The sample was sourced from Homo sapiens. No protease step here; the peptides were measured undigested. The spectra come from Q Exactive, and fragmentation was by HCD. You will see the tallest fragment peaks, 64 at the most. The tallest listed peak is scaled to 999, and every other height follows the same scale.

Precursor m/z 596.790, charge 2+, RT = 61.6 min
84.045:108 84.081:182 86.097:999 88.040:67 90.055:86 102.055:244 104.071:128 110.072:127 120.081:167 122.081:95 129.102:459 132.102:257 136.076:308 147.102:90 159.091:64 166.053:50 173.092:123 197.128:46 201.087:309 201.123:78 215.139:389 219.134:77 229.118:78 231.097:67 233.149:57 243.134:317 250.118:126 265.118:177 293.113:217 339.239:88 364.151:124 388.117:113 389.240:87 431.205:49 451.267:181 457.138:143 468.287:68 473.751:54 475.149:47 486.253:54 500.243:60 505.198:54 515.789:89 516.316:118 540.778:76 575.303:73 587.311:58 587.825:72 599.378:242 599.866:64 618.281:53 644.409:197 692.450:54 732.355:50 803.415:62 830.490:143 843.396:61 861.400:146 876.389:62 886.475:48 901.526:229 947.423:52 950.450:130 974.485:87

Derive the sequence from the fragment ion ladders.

Taking the precursor at m/z 596.790 with its charge of 2+, we get a neutral mass of 1191.565 Da.

The y-ion series, read from the C-terminus, with a start of 19.018 (water plus a proton):
y1 90.055: +71.037 = A
y? 575.303: +485.248 = an unread stretch
y? 803.415: +228.112 = a gap (could be D + L/I, or E + V, or M + P, in either order)
y? 950.450: +147.035 = M(+15.99)
Spacing between the final y ion and MH+: 242.12 = a gap (could be E + L/I, or K + N, in either order)

For the b series, read from the N-terminus and start from a proton (1.007):
b2 243.134: +242.127 = a gap (could be E + L/I, or K + N, in either order)
b4 505.198: +262.064 = a gap (could be D + M(+15.99), or M + M, in either order)
b5 618.281: +113.083 = L/I
b7 861.400: +243.119 = a gap (could be D + K, or G + W, or R + S, in either order)
b8 974.485: +113.085 = L/I
Step from the last b ion to MH+ less water: 200.08 = a gap (could be A + E, or C + P, in either order)

The complement of y 803.415 lies 115.03 from b 505.198: D
The complement of y 90.055 lies 129.04 from b 974.485: E

So far the sequence reads [242.127 Da]M[Oxidation]DL[243.119 Da]LEA, with masses in place of the unread parts. Each L may be isoleucine.

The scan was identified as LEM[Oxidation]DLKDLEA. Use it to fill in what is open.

242.127 Da is LE, whose residues add up to 242.127.
243.119 Da is KD, whose residues add up to 243.122.
Calculated mass 1191.569 Da; observed 1191.565 Da.

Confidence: very strong, 99%
Peaks accounted for: E-H2O immonium 84.045; K-NH3 immonium 84.081; L/I immonium 86.097; D immonium 88.040; y1 90.055; E immonium 102.055; y2-H2O 201.087; a2 215.139; b2 243.134; b7²⁺ 431.205; internal-KDLE 486.253; b4 505.198; y5 575.303; b5 618.281; y7 803.415; b7-H2O 843.396; b7 861.400; y8 950.450; b8 974.485
Likely also present: YEAWKVREL, 2+, precursor 597.32. Ions: y1 132.102; b2 293.113; b3 364.151; y4 516.316; y5 644.409; y6 830.490; y7 901.526